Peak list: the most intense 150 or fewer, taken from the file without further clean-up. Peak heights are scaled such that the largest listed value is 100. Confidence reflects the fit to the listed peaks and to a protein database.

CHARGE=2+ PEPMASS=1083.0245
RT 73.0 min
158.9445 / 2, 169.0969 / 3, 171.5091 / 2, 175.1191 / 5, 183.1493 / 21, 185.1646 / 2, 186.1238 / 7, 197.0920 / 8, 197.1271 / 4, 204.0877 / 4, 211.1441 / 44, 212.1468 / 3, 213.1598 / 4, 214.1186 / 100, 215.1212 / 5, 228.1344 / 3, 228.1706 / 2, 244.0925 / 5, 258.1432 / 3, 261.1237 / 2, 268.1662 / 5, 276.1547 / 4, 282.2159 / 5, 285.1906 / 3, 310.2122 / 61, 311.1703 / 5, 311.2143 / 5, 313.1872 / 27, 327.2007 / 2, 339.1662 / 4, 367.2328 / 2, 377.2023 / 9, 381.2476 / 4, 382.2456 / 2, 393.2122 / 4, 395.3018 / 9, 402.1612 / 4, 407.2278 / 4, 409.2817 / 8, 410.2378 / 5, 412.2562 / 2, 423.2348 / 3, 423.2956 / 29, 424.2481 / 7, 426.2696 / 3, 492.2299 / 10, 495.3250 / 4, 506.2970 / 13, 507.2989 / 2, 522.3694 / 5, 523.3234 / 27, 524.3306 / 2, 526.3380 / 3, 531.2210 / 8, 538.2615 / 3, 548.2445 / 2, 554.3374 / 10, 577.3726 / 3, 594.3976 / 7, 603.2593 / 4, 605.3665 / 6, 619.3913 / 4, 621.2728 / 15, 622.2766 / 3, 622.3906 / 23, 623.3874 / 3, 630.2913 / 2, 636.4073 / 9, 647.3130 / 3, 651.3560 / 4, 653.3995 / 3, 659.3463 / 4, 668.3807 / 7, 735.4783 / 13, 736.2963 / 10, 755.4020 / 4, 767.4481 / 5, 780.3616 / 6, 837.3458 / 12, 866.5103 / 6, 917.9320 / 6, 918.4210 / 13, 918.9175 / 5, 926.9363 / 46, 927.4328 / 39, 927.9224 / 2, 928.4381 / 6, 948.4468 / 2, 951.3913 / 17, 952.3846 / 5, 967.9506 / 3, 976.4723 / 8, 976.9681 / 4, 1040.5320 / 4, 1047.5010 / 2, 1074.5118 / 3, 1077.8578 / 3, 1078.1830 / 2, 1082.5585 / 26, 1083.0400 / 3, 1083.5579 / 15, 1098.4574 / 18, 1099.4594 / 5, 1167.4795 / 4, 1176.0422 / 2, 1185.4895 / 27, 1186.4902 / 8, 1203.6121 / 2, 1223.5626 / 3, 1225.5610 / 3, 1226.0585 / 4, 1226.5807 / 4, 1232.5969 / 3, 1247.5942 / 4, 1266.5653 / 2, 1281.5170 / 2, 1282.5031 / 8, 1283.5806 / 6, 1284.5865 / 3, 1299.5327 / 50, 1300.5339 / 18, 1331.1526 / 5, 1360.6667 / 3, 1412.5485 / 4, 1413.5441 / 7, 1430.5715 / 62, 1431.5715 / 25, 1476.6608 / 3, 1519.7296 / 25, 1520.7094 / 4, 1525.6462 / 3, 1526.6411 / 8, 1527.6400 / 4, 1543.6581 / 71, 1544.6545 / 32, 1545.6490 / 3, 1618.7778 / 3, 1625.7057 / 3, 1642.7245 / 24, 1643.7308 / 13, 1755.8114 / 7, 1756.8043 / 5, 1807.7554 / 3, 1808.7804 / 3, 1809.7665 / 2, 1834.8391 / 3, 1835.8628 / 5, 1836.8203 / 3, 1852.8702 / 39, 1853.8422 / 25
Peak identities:
y2	276.1547
y3	377.2023
y4	492.2299
y5	621.2728
y6	736.2963
y7	837.3458
y8	951.3913
y9	1098.4574
y10	1185.4895
y11	1299.5327
y12	1430.5715
y13	1543.6581
y14	1642.7245
y15	1755.8114
y16	1852.8702
y16^2	926.9363
y17^2	976.4723
b2	214.1186
b3	313.1872
b4	410.2378
b5	523.3234
b6	622.3906
b7	735.4783
b8	866.5103
y2-18	258.1432
y5-18	603.2593
y10-18	1167.4795
y11-18	1281.5170
y11-17	1282.5031
y12-17	1413.5441
y13-18	1525.6462
y13-17	1526.6411
y14-17	1625.7057
y16-18	1834.8391
y16-18^2	917.9320
y16-17^2	918.4210
y17-17^2	967.9506
b2-17	197.0920
b4-17	393.2122
b5-17	506.2970
b6-17	605.3665
a2	186.1238
a3	285.1906
a4	382.2456
a5	495.3250
a6	594.3976
prec-17^2	1074.5118
PL-28 internal	183.1493
LV-28 internal	185.1646
VP internal	197.1271
PL internal	211.1441
LV internal	213.1598
VPL internal	310.2122
NVP internal	311.1703
VPLV internal	409.2817
PLVL internal	423.2956
PLVLM internal	554.3374
PLVLMN internal	668.3807
PL internal M+1	212.1468
b2 M+1	215.1212
VPL internal M+1	311.2143
b5-17 M+1	507.2989
b5 M+1	524.3306
y5 M+1	622.2766
y16-17^2 M+1	918.9175
y16^2 M+1	927.4328
y17^2 M+1	976.9681
y9 M+1	1099.4594
y10 M+1	1186.4902
y11 M+1	1300.5339
y12 M+1	1431.5715
y13-17 M+1	1527.6400
y13 M+1	1544.6545
y13 M+2	1545.6490
y14 M+1	1643.7308
y15 M+1	1756.8043
Hits:
  VNVPLVLMNSFNTDEDTEK, 0.99
Chemical formula: C93H149N23O34S; Calculated monoisotopic mass: 2164.0358 Da; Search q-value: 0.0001; Organism: Psylliodes chrysocephalus; Stretches of unproven order: V1-N2, E18-K19

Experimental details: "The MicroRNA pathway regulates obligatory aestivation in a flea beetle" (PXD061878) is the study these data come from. The material is from Psylliodes chrysocephalus. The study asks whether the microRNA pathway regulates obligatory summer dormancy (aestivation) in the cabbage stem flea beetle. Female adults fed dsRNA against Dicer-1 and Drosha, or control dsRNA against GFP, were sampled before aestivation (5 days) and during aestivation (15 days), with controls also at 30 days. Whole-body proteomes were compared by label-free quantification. Proteolysis: trypsin. MS/MS on Q Exactive, fragmentation by HCD.